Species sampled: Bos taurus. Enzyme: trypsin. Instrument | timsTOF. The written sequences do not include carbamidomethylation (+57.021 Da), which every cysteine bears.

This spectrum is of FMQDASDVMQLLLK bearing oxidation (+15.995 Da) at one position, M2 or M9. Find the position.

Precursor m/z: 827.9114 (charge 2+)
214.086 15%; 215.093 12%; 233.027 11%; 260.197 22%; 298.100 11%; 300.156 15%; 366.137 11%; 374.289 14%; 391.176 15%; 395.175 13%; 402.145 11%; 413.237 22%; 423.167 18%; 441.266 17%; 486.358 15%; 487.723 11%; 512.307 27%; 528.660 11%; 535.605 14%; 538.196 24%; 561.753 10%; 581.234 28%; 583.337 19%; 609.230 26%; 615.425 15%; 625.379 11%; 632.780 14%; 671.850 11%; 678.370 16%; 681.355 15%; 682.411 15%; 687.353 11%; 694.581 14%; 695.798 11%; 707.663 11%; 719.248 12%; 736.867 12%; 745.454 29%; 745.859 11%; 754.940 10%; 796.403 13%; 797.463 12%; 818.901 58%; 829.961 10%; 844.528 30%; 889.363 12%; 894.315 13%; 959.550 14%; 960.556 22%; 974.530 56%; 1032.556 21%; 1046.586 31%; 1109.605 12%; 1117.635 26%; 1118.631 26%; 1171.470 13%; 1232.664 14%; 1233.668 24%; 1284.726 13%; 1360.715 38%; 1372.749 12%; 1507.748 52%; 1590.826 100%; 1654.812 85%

y7 at 844.528, y9 at 1046.586 and y12 at 1360.715 can be explained by M2 but not by M9. The site is M2: FM(ox)QDASDVMQLLLK.

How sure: confident
Fragment annotation: y2 (260.20), a3 (395.18), b3 (423.17), y4 (486.36), b4 (538.20), a5 (581.23), b5 (609.23), y12-H2O 2+ (671.85), y6 (745.45), y13-NH3 2+ (745.86), parent-H2O 2+ (818.90), y7 (844.53), y8 (959.55), y9 (1046.59), y10 (1117.64), y10 13C (1118.63), y11 (1232.66), y12 (1360.72), y13 (1507.75), parent (1654.81)